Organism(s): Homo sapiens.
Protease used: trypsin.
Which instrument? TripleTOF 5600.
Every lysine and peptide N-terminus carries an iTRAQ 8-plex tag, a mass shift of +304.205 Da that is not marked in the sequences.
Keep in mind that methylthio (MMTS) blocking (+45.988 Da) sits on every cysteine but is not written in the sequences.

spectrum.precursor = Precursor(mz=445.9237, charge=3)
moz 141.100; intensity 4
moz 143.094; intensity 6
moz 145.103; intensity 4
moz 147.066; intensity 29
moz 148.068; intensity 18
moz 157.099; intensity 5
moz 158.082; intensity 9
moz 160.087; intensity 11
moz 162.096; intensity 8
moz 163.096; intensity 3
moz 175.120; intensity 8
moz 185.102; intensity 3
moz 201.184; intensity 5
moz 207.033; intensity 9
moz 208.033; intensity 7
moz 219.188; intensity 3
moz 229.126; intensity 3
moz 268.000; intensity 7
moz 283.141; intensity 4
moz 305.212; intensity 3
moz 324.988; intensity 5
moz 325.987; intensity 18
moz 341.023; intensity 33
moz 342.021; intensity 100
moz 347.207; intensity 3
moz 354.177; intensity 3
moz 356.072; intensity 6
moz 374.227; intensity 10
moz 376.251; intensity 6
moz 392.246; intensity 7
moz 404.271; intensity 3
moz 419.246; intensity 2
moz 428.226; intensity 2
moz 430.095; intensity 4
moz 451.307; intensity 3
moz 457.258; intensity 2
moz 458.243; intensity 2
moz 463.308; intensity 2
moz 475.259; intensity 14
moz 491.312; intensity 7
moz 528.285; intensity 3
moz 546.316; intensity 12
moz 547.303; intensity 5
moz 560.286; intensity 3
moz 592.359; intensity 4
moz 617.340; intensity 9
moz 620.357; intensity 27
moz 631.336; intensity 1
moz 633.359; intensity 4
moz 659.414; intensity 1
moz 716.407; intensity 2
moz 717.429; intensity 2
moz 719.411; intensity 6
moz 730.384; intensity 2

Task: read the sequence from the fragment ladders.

The uncharged mass of the precursor at m/z 445.9237 (3+) is 1334.749 Da.

y ladder, starting at 19.018 for water plus a proton, read from the C-terminus:
y1 175.120: +156.102 = R
y3 347.207: +172.087 = a gap that fits A + T (order open)
y 475.259: +128.052 = a gap that fits Q, or A + G (order open)
y 617.340: +142.081 = maybe A + A
y 716.407: +99.067 = V
How far from the last y ion to MH+? 619.35 = an unread stretch

Reading from the N-terminal end, the b series starts at a proton (1.007):
b1 392.246: +391.239 = S with the terminal +304.21
b2 491.312: +99.066 = V
b3 620.357: +129.045 = E
b4 719.411: +99.054 = V

These singly charged ions give only part of the sequence: SVEV[gap 142.081][gap 128.052][gap 172.087]R.

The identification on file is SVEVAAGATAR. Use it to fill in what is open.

142.081 = AA (calculated 142.074)
128.052 = GA (calculated 128.059)
172.087 = TA (calculated 172.085)
Total: 1334.746 Da calculated, 1334.749 Da from the precursor.

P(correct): 0.99
What each peak is: 175.120 (y1 +R) | 347.207 (y3 +TA) | 475.259 (y5 +GA) | 617.340 (y7 +AA) | 716.407 (y8 +V) | 392.246 (b1 +S) | 491.312 (b2 +V) | 620.357 (b3 +E) | 719.411 (b4 +V) | 229.126 (y2-NH3) | 457.258 (y5-H2O) | 458.243 (y5-NH3) | 528.285 (y6-H2O) | 592.359 (a3) | 305.212 (intact tag)